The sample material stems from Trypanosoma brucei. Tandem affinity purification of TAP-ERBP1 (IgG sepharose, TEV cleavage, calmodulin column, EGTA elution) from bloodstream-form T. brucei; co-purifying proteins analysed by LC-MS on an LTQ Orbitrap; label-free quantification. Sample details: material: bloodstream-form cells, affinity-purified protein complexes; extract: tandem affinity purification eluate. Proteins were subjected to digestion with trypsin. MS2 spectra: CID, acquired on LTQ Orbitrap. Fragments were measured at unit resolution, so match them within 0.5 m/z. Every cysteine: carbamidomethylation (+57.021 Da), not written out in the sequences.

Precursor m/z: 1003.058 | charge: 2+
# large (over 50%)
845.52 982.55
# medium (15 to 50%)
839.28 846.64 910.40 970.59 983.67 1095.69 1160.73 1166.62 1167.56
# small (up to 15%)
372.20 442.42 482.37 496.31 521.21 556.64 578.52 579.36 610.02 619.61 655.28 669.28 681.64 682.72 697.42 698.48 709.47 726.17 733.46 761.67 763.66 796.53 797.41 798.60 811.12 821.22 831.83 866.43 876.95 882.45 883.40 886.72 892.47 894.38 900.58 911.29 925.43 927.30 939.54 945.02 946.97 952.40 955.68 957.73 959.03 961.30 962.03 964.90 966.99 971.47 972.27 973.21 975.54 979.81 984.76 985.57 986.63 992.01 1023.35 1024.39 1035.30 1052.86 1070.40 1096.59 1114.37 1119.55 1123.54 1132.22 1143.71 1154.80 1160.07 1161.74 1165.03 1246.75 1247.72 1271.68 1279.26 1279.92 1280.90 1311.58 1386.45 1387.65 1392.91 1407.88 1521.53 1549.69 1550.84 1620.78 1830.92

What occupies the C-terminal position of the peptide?
Arginine, R.

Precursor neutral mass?
2004.101 Da = 2 × (m/z − 1.00728).

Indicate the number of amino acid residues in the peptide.
The peptide is 18 residues long.

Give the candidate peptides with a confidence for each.
AAVLEELIALHPEYAPLR (99%)

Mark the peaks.
619.61: y5
698.48: a7
726.17: b7
839.28: b8
845.52: y7
846.64: y7+i
882.45: y15(2+) or a9
892.47: b9-H2O
910.40: b9
911.29: b9+i
982.55: y8
983.67: y8+i
1095.69: y9
1096.59: y9+i
1160.73: b11
1161.74: b11+i
1166.62: y10
1279.92: y11
1280.90: y11+i
1392.91: y12
1549.69: b14
1550.84: b14+i
1620.78: b15
1830.92: b17